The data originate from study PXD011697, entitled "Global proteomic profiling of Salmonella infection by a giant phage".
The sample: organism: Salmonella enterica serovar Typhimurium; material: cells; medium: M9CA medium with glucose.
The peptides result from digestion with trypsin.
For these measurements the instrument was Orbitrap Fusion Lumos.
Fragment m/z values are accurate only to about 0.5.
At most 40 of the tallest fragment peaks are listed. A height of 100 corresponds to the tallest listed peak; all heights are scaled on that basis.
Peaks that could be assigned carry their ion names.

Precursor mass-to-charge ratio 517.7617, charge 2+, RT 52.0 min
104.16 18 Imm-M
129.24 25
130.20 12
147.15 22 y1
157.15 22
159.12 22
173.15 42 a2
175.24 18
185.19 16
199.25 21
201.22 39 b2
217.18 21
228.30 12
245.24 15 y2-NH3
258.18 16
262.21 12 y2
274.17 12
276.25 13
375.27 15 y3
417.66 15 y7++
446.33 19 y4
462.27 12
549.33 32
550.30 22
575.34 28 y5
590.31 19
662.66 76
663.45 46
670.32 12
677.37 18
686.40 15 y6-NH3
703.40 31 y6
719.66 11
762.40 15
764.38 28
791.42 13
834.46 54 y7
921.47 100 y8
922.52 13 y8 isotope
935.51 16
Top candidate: ISMQEALDK [0.99]
Mods: none
Molecular formula: C43H75N11O16S
Explained intensity: 45%
Cleavages seen: 8 of 8